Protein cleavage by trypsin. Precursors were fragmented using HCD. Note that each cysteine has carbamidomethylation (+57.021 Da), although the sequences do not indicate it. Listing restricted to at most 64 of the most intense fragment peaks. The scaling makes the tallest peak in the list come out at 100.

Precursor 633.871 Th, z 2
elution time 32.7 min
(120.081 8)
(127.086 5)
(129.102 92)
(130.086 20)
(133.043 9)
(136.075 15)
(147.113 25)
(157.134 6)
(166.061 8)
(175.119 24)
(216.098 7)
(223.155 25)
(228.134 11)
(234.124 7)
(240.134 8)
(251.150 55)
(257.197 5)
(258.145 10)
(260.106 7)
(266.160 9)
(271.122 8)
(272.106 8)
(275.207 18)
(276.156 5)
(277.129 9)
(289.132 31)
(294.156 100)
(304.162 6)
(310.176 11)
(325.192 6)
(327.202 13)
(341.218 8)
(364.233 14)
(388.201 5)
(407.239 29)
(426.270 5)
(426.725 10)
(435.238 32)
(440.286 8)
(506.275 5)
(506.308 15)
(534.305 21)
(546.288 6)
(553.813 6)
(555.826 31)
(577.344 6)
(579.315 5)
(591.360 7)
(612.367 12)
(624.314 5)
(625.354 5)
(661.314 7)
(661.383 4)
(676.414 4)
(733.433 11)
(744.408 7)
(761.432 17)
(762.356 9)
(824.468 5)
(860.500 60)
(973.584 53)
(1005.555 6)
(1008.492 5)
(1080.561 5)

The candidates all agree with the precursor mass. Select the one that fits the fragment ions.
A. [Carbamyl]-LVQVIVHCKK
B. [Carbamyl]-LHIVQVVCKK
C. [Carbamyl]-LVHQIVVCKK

B

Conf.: 0.99
Peak assignments: a1 129.102, y1-NH3 130.086, immonium C(cam) 133.043, y1 147.113, internal-HI-CO 223.155, internal-VQ 228.134, internal-HI 251.150, y2-H2O 257.197, internal-VC 260.106, a2 266.160, y2 275.207, internal-CK 289.132, b2 294.156, internal-VQV 327.202, internal-IVQ 341.218, internal-VCK 388.201, b3 407.239, internal-VQVV 426.270, y3 435.238, internal-IVQV 440.286, b4 506.308, y4 534.305, y9++ 555.826, parent-NH3++ 625.354, b6 733.433, y6-NH3 744.408, y6 761.432, y7 860.500, y8 973.584